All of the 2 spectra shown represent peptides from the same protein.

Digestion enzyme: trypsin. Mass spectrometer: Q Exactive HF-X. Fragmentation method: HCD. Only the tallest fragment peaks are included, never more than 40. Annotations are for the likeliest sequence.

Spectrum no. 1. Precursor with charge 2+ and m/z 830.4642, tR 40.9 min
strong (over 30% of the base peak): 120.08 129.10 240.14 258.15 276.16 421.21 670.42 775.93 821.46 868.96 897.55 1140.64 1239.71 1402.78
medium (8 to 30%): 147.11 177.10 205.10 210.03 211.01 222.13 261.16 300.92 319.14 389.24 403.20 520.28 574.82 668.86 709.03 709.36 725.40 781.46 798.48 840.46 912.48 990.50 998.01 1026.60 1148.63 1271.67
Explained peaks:
m/z 129.10: y1-H2O
m/z 147.11: y1
m/z 240.14: b2-H2O
m/z 258.15: b2
m/z 276.16: y2
m/z 389.24: y3
m/z 403.20: b3-H2O
m/z 421.21: b3
m/z 520.28: b4
m/z 670.42: y6
m/z 781.46: y7-NH3
m/z 798.48: y7
m/z 821.46: parent-H2O²⁺
m/z 897.55: y8
m/z 990.50: b8
m/z 1026.60: y9
m/z 1140.64: y10
m/z 1239.71: y11
m/z 1271.67: b11
m/z 1402.78: y12
Leading candidate: EKYVNEVQPALIEK
Confidence in the match: 0.99
Alternative assignments: none

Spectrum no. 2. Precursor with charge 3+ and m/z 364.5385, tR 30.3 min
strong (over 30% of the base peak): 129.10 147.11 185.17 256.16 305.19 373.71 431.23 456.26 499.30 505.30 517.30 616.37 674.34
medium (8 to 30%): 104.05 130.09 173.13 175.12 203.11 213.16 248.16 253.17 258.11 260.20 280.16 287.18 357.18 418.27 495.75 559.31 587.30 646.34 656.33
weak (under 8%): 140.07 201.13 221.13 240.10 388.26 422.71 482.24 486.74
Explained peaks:
m/z 104.05: imm. M
m/z 129.10: y1-H2O
m/z 130.09: y1-NH3
m/z 147.11: y1
m/z 201.13: y4-NH3²⁺
m/z 248.16: y2
m/z 253.17: b2-NH3
m/z 287.18: y3-H2O
m/z 305.19: y3
m/z 418.27: y4
m/z 456.26: b4
m/z 505.30: y5
m/z 559.31: a5
m/z 587.30: b5
m/z 646.34: a6
m/z 656.33: b6-H2O
m/z 674.34: b6
Leading candidate: LREGMSIGTK
Confidence in the match: 0.99
Alternative assignments: none

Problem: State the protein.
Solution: Large ribosomal subunit protein uL5 (rplE, A0AB35G0G1, Leuconostoc gelidum).

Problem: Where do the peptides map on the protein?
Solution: EKYVNEVQPALIEK (7-20), LREGMSIGTK (80-89).

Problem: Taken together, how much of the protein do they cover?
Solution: 24 of 180 residues, which is 13%.